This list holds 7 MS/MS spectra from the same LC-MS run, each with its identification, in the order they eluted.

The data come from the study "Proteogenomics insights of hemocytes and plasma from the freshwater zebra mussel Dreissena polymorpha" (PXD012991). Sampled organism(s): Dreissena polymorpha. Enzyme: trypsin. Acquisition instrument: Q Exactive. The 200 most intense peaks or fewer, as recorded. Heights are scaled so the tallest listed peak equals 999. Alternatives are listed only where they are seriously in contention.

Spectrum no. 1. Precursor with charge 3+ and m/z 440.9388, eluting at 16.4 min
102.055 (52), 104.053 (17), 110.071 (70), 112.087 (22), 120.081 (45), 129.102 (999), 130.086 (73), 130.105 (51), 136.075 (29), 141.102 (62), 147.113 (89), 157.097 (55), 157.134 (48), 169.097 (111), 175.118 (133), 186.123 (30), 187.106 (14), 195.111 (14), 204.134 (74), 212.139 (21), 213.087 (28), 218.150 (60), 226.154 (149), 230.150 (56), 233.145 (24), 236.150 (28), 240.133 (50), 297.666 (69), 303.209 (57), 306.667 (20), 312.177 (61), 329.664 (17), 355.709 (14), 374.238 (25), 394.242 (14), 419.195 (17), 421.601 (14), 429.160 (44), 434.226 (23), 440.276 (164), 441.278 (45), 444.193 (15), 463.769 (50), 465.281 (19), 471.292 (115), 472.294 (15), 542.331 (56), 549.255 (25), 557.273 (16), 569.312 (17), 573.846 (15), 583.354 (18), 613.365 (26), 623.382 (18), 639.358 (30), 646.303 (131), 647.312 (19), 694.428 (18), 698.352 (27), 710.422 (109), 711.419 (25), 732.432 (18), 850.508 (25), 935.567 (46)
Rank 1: GVTKPKPAAPAVGK [firm, 99%]
Peak identities: 129.102 is a2, 130.086 is y1-NH3, 130.105 is a2 isotope, 141.102 is internal PA-CO, 147.113 is y1, 157.097 is b2, 169.097 is internal PA, 186.123 is y2-H2O, 187.106 is y2-NH3, 204.134 is y2, 226.154 is internal KP, 230.150 is a3, 233.145 is b5-H2O^2, 236.150 is y5^2, 240.133 is b3-H2O, 355.709 is y8^2, 374.238 is y4, 394.242 is internal PKPA, 465.281 is b5-H2O, 471.292 is y5, 472.294 is y5 isotope, 542.331 is y6, 573.846 is y12-H2O^2, 613.365 is y7, 623.382 is y13-H2O^2, 710.422 is y8, 711.419 is y8 isotope, 850.508 is b9, 935.567 is y10

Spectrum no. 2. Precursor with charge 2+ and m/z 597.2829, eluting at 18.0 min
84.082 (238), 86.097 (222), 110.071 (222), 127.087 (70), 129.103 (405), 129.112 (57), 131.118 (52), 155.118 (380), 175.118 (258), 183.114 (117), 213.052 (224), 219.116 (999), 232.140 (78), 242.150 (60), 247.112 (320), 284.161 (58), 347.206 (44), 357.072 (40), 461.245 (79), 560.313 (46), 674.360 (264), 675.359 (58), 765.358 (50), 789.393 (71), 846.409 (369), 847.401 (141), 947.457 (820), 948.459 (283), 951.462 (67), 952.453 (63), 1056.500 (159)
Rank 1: M(ox)VTGDNVNTAR [firm, 99%]
Peak identities: 129.112 is R immonium, 175.118 is y1, 183.114 is b2-CH4SO, 219.116 is a2, 247.112 is b2, 284.161 is b3-CH4SO, 347.206 is y3, 461.245 is y4, 560.313 is y5, 674.360 is y6, 675.359 is y6 isotope, 789.393 is y7, 846.409 is y8, 947.457 is y9, 948.459 is y9 isotope

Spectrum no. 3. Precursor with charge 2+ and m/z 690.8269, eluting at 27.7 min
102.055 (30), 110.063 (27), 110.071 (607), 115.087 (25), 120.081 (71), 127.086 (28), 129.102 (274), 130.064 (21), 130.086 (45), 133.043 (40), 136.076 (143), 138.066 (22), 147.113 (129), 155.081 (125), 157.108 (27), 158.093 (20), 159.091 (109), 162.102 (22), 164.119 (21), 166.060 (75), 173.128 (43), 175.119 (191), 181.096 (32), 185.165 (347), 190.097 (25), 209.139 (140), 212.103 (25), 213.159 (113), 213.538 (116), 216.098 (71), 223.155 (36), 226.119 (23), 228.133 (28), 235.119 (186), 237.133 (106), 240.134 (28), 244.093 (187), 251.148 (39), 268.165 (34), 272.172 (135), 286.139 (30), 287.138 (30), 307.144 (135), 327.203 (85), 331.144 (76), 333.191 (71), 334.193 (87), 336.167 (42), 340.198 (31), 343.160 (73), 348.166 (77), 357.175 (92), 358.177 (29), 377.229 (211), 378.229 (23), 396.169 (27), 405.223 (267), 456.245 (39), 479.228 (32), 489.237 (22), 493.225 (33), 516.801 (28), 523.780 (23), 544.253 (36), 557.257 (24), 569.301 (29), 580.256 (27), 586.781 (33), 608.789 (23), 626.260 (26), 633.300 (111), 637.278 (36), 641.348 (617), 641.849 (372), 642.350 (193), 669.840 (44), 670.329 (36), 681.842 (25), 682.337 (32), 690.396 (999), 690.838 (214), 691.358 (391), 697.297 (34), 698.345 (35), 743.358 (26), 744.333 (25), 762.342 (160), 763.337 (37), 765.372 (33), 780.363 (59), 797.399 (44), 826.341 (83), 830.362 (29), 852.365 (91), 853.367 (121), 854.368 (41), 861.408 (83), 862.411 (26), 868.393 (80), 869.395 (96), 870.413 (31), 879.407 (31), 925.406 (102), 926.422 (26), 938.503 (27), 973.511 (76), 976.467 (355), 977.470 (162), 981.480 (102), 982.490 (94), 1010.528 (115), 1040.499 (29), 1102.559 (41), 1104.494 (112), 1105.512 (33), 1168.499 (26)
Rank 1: VINEVEAM(ox)GGM(ox)AK [good, 90%]
Peak identities: 102.055 is E immonium, 129.102 is y1-H2O, 130.086 is y1-NH3, 147.113 is y1, 185.165 is a2, 213.159 is b2, 327.203 is b3, 456.245 is b4, 479.228 is y5, 626.260 is y6, 633.300 is y7-CH4SO, 697.297 is y7, 762.342 is y8-CH4SO, 826.341 is y8, 861.408 is y9-CH4SO, 862.411 is y9-CH4SO isotope, 925.406 is y9, 1104.494 is y11-CH4SO, 1168.499 is y11

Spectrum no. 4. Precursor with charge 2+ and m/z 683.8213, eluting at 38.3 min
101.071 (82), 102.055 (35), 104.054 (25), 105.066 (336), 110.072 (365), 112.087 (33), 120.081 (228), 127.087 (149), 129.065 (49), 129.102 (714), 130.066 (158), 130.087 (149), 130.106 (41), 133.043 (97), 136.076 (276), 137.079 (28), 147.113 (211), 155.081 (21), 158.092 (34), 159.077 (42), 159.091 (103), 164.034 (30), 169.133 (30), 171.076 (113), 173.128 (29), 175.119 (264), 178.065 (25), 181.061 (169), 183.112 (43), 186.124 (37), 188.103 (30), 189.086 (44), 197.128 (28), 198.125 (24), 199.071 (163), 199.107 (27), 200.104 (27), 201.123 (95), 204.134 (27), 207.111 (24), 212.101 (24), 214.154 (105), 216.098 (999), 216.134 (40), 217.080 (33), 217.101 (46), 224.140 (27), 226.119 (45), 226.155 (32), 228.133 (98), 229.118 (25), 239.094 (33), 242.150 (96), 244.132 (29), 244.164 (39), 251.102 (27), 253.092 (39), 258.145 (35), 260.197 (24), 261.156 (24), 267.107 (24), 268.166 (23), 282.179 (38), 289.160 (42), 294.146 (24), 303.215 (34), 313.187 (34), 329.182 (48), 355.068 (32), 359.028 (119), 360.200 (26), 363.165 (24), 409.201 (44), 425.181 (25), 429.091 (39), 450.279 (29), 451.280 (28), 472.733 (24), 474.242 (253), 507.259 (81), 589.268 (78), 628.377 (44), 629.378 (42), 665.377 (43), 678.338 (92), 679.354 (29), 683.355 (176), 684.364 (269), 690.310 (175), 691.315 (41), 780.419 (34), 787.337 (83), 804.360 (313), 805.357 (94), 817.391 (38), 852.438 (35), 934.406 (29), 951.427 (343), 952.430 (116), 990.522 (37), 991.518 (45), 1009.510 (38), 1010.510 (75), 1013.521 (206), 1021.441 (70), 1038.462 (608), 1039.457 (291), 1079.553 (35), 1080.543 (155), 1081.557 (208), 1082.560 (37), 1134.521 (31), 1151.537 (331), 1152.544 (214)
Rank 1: SQLSFNTDNAGGR [firm, 99%]
Peak identities: 101.071 is Q immonium, 112.087 is R-NH3 immonium, 120.081 is F immonium, 129.065 is internal AG, 158.092 is y1-NH3, 173.128 is internal LS-CO, 175.119 is y1, 183.112 is internal LS-H2O, 188.103 is a2, 189.086 is internal TD-CO, 199.071 is b2-NH3, 201.123 is internal LS, 214.154 is internal QL-CO, 216.098 is b2, 217.080 is internal TD, 217.101 is b2 isotope, 242.150 is internal QL, 289.160 is y3, 329.182 is b3, 360.200 is y4, 363.165 is internal FNT, 474.242 is y5, 589.268 is y6, 690.310 is y7, 691.315 is y7 isotope, 787.337 is y8-NH3, 804.360 is y8, 805.357 is y8 isotope, 934.406 is y9-NH3, 951.427 is y9, 952.430 is y9 isotope, 1021.441 is y10-NH3, 1038.462 is y10, 1039.457 is y10 isotope, 1134.521 is y11-NH3, 1151.537 is y11, 1152.544 is y11 isotope

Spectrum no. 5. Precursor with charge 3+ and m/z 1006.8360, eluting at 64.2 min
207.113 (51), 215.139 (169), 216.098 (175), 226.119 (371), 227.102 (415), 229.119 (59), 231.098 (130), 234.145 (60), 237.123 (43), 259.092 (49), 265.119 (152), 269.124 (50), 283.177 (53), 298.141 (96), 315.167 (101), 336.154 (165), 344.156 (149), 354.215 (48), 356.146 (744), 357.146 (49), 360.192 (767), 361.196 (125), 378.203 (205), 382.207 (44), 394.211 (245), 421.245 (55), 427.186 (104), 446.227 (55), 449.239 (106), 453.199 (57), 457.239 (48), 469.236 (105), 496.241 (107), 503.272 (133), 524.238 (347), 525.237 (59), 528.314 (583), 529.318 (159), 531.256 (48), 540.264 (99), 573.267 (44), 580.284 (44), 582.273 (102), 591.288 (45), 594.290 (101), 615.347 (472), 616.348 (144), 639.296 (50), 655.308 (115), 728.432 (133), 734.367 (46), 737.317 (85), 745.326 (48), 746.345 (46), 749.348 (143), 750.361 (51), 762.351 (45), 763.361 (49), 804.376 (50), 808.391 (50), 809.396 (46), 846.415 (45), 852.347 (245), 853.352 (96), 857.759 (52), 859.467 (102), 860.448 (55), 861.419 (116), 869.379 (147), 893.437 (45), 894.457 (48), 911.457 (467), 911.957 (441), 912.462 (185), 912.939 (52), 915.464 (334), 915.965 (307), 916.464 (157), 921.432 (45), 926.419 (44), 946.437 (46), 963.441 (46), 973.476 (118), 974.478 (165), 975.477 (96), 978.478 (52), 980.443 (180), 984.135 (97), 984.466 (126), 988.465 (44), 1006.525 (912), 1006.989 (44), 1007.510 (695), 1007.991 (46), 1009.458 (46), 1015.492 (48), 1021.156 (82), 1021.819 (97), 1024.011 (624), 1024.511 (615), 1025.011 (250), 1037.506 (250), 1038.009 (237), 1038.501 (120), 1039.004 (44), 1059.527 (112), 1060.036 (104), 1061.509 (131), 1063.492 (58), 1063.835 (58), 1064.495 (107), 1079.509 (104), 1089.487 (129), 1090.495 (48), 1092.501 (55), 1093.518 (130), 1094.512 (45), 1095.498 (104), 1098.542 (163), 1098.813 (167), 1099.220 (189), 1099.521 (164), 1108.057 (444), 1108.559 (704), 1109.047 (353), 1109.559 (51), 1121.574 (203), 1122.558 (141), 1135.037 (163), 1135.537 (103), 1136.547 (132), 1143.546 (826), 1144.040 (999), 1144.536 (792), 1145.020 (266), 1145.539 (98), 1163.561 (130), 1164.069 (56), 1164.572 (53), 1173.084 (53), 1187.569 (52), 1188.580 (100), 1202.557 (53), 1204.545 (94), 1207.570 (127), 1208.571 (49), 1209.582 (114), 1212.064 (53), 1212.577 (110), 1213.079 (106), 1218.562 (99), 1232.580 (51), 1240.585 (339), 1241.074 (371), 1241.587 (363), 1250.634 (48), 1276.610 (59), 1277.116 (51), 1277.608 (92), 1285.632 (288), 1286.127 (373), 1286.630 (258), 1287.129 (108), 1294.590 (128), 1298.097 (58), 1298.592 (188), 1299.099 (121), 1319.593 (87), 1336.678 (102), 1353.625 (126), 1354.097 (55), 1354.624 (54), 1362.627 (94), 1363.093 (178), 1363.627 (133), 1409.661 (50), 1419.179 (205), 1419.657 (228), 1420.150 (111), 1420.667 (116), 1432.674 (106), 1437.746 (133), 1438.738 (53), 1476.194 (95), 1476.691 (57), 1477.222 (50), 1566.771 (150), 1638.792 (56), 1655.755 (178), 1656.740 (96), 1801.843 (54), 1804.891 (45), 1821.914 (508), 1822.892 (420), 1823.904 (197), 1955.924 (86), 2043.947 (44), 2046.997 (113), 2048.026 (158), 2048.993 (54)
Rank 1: LTYAPEEPAPQPSAETSKDFMISPGNIK [good, 90%]
Peak identities: 215.139 is b2, 269.124 is internal PGN, 298.141 is internal APE, 336.154 is internal TYA, 356.146 is internal PEE, 357.146 is internal PEE isotope, 360.192 is b3-H2O, 361.196 is b3-H2O isotope, 378.203 is b3, 382.207 is internal PGNI, 394.211 is internal PAPQ, 421.245 is a4, 446.227 is internal ETSK, 449.239 is b4, 453.199 is internal PEEP, 524.238 is internal PEEPA, 525.237 is internal PEEPA isotope, 528.314 is y5, 529.318 is y5 isotope, 615.347 is y6, 616.348 is y6 isotope, 728.432 is y7, 804.376 is b7, 859.467 is y8, 911.457 is y17^2, 911.957 is y17^2 isotope, 912.462 is y17^2 2nd isotope, 1015.492 is y19-NH3^2, 1024.011 is y19^2, 1024.511 is y19^2 isotope, 1025.011 is y19^2 2nd isotope, 1059.527 is y20^2, 1060.036 is y20^2 isotope, 1108.057 is y21^2, 1108.559 is y21^2 isotope, 1121.574 is y10, 1163.561 is y22-H2O^2, 1164.069 is y22-H2O^2 isotope, 1164.572 is y22-H2O^2 2nd isotope, 1202.557 is b22^2, 1276.610 is b12-H2O, 1277.608 is b12-NH3, 1285.632 is y24^2, 1286.127 is y24^2 isotope, 1286.630 is y24^2 2nd isotope, 1287.129 is y24^2 3rd isotope, 1294.590 is b24^2, 1336.678 is y12, 1363.627 is b13-H2O, 1437.746 is y13, 1438.738 is y13 isotope, 1566.771 is y14, 1804.891 is y17-NH3, 1821.914 is y17, 2046.997 is y19

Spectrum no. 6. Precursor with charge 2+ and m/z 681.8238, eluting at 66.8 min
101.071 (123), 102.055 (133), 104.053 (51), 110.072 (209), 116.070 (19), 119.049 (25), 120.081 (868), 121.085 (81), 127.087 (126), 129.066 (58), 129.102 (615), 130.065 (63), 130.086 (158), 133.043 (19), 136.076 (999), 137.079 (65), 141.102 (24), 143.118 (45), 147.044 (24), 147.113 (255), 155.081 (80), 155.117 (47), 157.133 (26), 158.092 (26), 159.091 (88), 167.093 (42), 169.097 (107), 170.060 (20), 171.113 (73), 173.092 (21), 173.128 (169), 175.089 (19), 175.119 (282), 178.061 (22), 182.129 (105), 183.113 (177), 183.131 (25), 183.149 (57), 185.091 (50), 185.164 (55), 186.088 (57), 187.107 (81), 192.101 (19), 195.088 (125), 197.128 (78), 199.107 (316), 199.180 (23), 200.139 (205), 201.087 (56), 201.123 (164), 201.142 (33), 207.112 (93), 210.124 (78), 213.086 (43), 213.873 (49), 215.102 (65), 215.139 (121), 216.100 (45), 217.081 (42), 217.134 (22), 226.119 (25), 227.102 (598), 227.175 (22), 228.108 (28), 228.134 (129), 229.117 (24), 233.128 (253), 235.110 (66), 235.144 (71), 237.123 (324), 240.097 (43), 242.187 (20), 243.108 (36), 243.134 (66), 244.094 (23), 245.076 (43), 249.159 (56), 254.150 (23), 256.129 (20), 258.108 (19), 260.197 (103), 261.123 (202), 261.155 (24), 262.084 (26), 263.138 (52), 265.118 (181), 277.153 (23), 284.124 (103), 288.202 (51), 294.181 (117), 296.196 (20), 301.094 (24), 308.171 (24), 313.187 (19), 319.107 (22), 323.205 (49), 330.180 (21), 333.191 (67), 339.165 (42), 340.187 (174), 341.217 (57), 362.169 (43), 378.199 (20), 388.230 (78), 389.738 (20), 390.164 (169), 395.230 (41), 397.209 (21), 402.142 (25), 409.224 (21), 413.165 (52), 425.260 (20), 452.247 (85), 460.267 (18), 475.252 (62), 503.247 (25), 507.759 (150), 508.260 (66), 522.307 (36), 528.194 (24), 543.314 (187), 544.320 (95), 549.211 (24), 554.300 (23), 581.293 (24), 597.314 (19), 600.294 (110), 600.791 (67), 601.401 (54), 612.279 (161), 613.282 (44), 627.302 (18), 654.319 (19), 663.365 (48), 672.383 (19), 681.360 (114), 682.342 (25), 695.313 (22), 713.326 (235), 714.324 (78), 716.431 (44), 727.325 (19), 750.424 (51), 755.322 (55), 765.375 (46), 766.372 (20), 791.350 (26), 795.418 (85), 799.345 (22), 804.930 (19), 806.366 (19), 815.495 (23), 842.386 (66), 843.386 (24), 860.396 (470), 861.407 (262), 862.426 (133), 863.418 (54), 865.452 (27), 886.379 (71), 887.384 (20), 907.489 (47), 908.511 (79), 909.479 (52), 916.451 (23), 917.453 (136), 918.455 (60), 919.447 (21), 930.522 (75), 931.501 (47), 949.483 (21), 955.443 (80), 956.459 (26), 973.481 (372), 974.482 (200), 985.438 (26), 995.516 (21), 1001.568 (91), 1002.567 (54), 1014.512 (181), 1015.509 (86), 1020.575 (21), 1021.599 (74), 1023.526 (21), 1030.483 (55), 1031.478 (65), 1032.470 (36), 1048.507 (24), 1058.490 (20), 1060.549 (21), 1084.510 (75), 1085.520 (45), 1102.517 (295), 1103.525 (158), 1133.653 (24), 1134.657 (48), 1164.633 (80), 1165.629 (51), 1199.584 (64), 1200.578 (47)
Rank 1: YPEIFTC(cam)GTFK [firm, 99%]
Peak identities: 102.055 is E immonium, 120.081 is F immonium, 121.085 is F immonium isotope, 129.102 is y1-H2O, 130.086 is y1-NH3, 133.043 is C(cam) immonium, 136.076 is Y immonium, 137.079 is Y immonium isotope, 147.113 is y1, 233.128 is a2, 243.108 is b2-H2O, 261.123 is b2, 277.153 is y2-NH3, 294.181 is y2, 301.094 is internal TC(cam)G-H2O, 319.107 is internal TC(cam)G, 340.187 is internal PEI, 362.169 is a3, 378.199 is y3-NH3, 390.164 is b3, 395.230 is y3, 452.247 is y4, 475.252 is a4, 503.247 is b4, 600.294 is y10^2, 600.791 is y10^2 isotope, 612.279 is y5, 613.282 is y5 isotope, 695.313 is y6-H2O, 713.326 is y6, 714.324 is y6 isotope, 842.386 is y7-H2O, 843.386 is y7-H2O isotope, 860.396 is y7, 861.407 is y7 isotope, 956.459 is y8-NH3, 973.481 is y8, 974.482 is y8 isotope, 1084.510 is y9-H2O, 1085.520 is y9-H2O isotope, 1102.517 is y9, 1103.525 is y9 isotope, 1199.584 is y10, 1200.578 is y10 isotope

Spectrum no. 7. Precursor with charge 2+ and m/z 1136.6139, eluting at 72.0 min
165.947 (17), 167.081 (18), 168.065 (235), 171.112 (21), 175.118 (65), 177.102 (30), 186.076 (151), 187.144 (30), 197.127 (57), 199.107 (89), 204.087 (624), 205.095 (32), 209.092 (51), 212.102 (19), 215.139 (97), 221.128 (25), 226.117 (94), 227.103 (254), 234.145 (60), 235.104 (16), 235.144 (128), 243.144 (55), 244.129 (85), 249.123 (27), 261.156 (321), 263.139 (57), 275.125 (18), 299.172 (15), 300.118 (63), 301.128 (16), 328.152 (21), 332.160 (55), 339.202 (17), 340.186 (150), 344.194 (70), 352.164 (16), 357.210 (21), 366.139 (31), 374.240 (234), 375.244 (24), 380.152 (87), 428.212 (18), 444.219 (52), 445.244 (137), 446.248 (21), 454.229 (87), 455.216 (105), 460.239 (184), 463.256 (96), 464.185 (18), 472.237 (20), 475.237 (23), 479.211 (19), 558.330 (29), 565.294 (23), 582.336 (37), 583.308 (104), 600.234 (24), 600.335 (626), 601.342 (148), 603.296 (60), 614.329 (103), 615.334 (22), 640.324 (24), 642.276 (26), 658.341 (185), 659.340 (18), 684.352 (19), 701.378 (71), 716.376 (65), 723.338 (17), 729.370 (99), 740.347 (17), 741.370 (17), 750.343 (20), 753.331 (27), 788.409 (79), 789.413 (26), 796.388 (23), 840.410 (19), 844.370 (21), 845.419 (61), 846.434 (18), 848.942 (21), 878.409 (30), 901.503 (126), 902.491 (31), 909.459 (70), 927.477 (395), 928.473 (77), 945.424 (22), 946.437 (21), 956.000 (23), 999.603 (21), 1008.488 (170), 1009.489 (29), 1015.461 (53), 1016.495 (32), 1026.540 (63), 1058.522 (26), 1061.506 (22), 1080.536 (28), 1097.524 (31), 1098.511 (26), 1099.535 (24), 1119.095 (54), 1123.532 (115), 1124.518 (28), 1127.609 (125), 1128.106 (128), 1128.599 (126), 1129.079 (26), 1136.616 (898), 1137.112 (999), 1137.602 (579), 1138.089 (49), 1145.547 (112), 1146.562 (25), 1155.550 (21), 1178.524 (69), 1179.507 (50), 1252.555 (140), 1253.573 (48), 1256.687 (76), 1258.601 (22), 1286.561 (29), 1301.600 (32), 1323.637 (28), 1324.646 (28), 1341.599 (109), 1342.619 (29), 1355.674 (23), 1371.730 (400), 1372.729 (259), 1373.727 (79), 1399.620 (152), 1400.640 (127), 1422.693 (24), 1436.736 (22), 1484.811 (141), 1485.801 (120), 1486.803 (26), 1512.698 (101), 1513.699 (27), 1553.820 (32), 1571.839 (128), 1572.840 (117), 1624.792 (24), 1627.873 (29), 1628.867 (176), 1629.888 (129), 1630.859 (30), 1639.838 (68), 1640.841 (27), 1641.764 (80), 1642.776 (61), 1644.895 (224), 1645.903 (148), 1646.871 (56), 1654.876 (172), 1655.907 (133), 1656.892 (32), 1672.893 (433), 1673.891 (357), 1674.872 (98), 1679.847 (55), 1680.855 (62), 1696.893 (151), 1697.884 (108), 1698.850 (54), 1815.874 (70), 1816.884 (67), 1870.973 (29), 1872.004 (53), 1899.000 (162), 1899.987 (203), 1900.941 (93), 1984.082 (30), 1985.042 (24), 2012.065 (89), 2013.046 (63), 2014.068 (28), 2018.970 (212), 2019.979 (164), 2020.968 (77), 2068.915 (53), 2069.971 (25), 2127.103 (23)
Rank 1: ITFTIGPIRQEDLSTPELNK [firm, 99%]
Peak identities: 187.144 is a2, 197.127 is b2-H2O, 215.139 is b2, 243.144 is y2-H2O, 244.129 is y2-NH3, 261.156 is y2, 328.152 is internal TPE, 340.186 is internal PEL, 344.194 is b3-H2O, 357.210 is y3-NH3, 374.240 is y3, 375.244 is y3 isotope, 445.244 is b4-H2O, 446.248 is b4-H2O isotope, 454.229 is internal PELN, 463.256 is b4, 558.330 is b5-H2O, 583.308 is y5-NH3, 600.335 is y5, 601.342 is y5 isotope, 684.352 is y6-NH3, 701.378 is y6, 788.409 is y7, 789.413 is y7 isotope, 848.942 is y15^2, 901.503 is y8, 956.000 is y17^2, 999.603 is b9, 1127.609 is precursor-H2O^2, 1128.106 is precursor-H2O^2 isotope, 1128.599 is precursor-H2O^2 2nd isotope, 1136.616 is precursor^2, 1137.112 is precursor^2 isotope, 1256.687 is b11, 1371.730 is b12, 1372.729 is b12 isotope, 1373.727 is b12 2nd isotope, 1484.811 is b13, 1485.801 is b13 isotope, 1486.803 is b13 2nd isotope, 1553.820 is b14-H2O, 1571.839 is b14, 1572.840 is b14 isotope, 1644.895 is a15, 1645.903 is a15 isotope, 1654.876 is b15-H2O, 1672.893 is b15, 1673.891 is b15 isotope, 1679.847 is y15-NH3, 1680.855 is y15-NH3 isotope, 1696.893 is y15, 1697.884 is y15 isotope, 1899.000 is b17, 1984.082 is a18, 2012.065 is b18